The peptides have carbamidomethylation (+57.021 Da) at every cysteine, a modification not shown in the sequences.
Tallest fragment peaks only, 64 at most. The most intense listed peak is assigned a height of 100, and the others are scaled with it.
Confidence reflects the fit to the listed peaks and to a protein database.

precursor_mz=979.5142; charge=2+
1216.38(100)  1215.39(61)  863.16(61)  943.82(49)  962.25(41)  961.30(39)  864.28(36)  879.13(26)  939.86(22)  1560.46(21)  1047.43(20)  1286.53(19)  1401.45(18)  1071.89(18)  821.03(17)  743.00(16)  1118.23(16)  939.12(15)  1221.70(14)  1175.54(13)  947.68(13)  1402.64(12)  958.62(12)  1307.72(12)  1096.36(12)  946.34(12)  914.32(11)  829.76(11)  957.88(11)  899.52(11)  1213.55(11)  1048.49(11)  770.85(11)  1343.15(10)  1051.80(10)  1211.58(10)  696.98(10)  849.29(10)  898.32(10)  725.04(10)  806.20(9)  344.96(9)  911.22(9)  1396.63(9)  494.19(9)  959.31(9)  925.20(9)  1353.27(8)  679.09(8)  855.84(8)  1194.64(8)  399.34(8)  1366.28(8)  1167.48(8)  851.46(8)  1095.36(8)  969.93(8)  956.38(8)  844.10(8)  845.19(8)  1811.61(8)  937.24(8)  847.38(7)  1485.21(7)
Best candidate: EAVVSADAPAALGPYSQAIK
Est. probability: 99%
Mods: none
Formula: C87H140N22O29
Theoretical neutral mass: 1957.0157 Da
Explained intensity: 34%
Bonds covered: 9 of 19
Protein match: Uncharacterized protein (KP509_17G069300, A0A8T2SV36)
Organism: Ceratopteris richardii
Order taken from the database: E1-A2, V4-A6, A11-L12, P14-K20
Fragment annotation:
- 725.04: b8-H2O+
- 743.00: b8+
- 806.20: y7+
- 829.76: y17++
- 863.16: y8+
- 864.28: y8+ 13C
- 879.13: y18++
- 911.22: b10+
- 959.31: y9-NH3+
- 1047.43: y10+
- 1048.49: y10+ 13C
- 1095.36: b12+
- 1118.23: y11+
- 1215.39: y12+
- 1286.53: y13+
- 1401.45: y14+
- 1402.64: y14+ 13C

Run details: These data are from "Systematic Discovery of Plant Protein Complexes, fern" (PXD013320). The sample was sourced from Ceratopteris richardii. Recorded for this sample: run type: fraction series; material: frond extract; extract: native extract, size exclusion chromatography. Digestion was done with trypsin. The instrument used was Orbitrap Fusion. Fragment m/z values are accurate only to about 0.5.